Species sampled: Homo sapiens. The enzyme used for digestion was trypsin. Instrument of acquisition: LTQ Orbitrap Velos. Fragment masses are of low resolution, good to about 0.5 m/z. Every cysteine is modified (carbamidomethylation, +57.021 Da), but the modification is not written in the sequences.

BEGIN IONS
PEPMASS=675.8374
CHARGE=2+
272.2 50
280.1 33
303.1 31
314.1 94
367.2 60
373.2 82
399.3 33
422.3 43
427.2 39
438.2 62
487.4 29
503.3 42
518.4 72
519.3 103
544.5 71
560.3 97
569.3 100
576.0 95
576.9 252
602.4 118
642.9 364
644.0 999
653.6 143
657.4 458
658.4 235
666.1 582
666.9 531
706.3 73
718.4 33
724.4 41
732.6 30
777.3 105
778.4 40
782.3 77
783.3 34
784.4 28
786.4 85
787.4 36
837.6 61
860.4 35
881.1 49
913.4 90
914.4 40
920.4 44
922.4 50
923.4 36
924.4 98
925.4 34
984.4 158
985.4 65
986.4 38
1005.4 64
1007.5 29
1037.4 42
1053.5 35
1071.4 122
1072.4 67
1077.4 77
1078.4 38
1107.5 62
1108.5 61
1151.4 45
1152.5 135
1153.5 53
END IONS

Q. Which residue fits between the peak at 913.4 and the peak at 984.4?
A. A residue mass of 71.0, that of alanine (A), matches the observed gap of 71.0.

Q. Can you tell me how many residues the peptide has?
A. The peptide has 12 residues.

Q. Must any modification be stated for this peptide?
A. Yes. To report: oxidation on M5 and a SILAC label on K11.

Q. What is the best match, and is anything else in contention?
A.
  VVDLM(+15.99)AHMASK(+4.03)E | near certain

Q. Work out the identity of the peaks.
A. 576.9 y10^2, 984.4 b9, 1152.5 y10, 1071.4 b10, 602.4 b11^2, 777.3 y7, 519.3 y9^2, 569.3 y5, 924.4 y8, 314.1 b3, 913.4 b8, 782.3 b7, 706.3 y6, 1072.4 b10+i, 985.4 b9+i, 438.2 y4, 367.2 y3, 1153.5 y10+i, 1037.4 y9, 778.4 y7+i, 914.4 b8+i, 427.2 b4, 1053.5 b10-H2O, 783.3 b7+i, 925.4 y8+i, 280.1 y2, 399.3 a4